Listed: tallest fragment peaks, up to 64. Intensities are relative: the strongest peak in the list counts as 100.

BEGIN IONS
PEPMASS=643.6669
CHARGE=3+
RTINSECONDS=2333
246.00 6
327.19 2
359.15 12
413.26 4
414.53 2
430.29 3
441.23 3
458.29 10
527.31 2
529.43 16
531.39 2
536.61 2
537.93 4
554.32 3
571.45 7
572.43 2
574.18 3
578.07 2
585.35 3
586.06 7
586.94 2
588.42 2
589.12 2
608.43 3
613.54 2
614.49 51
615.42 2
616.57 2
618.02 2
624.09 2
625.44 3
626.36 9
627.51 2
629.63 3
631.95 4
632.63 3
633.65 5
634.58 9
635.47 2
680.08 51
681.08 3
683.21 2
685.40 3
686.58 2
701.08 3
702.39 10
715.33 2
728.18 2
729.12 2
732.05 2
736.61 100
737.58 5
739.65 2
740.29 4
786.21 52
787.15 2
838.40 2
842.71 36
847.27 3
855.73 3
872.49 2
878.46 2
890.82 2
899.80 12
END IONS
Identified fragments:
| m/z | ion |
|---|---|
| 529.43 | y11^2 |
| 614.49 | y13^2 |
| 680.08 | y14^2 |
| 736.61 | y15^2 |
| 786.21 | y16^2 |
| 842.71 | y17^2 |
| 899.80 | y18^2 |
| 359.15 | b3 |
| 458.29 | b4 |
| 571.45 | b5 |
| 702.39 | b6 |
| 872.49 | b8 |
| 441.23 | b4-17 |
| 554.32 | b5-17 |
| 685.40 | b6-17 |
| 572.43 | b5+i |
| 686.58 | b6-17+i |
Top candidate: MNLVLMGLPGAGKGTQGER 0.90
PTMs: none
Chemical formula: C81H141N25O25S2
Monoisotopic mass: 1927.9972 Da
Mass error: -9.5 ppm
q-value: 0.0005
Protein: Adenylate kinase (adk, P16304)
Taxon: Bacillus subtilis
Residues whose order the peaks leave open: G7-L8, P9-R19

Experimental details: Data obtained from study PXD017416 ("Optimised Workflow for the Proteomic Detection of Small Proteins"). Source species: Bacillus subtilis subsp. subtilis str. 168. The sample: strain: 168 trp+; material: cells (intracellular proteins); extract: Arg-C digest; method: LTQ Orbitrap Elite, CID. The method of fragmentation was CID. Fragment masses are of low resolution, good to about 0.5 m/z.